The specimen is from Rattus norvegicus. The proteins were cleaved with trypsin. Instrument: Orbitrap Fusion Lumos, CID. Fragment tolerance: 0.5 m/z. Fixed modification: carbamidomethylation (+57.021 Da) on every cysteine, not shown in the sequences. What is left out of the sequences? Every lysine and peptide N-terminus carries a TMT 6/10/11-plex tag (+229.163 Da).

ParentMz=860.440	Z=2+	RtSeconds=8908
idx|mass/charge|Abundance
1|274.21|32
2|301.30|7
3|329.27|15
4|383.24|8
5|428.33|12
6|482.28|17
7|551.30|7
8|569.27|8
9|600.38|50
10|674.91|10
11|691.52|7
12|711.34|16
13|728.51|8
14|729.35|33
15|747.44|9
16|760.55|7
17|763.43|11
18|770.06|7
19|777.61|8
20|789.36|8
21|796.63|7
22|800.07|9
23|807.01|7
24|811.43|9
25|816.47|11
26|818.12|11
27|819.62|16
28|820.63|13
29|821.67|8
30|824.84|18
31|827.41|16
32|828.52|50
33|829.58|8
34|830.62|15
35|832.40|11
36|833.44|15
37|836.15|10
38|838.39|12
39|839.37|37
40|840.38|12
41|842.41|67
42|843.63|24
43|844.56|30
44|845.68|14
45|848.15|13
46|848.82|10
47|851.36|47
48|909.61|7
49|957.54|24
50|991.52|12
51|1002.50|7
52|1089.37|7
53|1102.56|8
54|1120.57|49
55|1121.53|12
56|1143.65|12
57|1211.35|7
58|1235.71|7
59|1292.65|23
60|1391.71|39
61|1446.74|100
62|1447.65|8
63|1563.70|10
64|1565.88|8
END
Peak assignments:
y2: 274.21
y6: 763.43
y8: 991.52
y9: 1120.57
y10: 1235.71
y11: 1292.65
y12: 1391.71
b1: 329.27
b2: 428.33
b4: 600.38
b5: 729.35
b7: 957.54
b8: 1143.65
b11: 1446.74
y9-H2O: 1102.56
b5-H2O: 711.34
a1: 301.30
precursor-H2O++: 851.36
y9 iso1: 1121.53
b11 iso1: 1447.65
Leading candidate: VVGDEEVWTSDVR
Conf.: 98%
Lower-ranked matches: none
Mods: only the fixed ones | Molecular formula: C72[13C]4H119N18[15N]O26 | Theoretical neutral mass: 1718.8678 Da | Share of listed intensity explained: 46% | Bonds covered: 8 of 12 | Measured neutral mass: 1718.865 Da | Specificity: one end was not made by the enzyme